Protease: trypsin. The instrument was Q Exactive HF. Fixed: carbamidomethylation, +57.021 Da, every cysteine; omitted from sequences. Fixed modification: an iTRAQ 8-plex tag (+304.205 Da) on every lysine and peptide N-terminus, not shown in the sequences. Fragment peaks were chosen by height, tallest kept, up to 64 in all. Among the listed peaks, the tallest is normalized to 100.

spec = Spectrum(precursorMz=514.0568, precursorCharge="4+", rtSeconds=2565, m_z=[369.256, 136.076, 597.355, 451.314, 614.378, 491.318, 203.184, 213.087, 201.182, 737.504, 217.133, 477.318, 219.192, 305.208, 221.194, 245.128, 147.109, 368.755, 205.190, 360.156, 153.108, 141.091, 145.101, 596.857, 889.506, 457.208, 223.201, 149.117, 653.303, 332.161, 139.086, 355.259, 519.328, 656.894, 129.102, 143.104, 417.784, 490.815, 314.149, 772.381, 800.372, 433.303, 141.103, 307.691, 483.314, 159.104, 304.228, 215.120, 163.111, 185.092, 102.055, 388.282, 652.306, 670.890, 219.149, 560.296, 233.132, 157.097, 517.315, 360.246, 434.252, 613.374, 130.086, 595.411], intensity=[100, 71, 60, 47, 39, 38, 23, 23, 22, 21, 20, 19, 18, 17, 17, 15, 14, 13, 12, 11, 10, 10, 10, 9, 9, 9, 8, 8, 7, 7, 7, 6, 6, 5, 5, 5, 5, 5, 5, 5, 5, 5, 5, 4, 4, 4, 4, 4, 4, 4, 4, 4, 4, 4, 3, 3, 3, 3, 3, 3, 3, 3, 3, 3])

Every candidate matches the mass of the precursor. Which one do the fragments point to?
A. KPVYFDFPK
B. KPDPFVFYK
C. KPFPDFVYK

It's C: KPFPDFVYK. Totals of matched b and y ions: 4 for A, 7 for B and 9 for C.

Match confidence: 0.99
Interpreted peaks: {"y1": 451.31, "y2": 614.38, "y2++": 307.69, "b1": 737.50, "b1++": 369.26, "b2++": 417.78, "b3++": 491.32, "b5++": 597.36, "b6++": 670.89, "y1-H2O": 433.30, "PD-CO internal": 185.09, "PD internal": 213.09, "PF-CO internal": 217.13, "PF internal": 245.13, "immonium Y": 136.08, "whole tag": 305.21}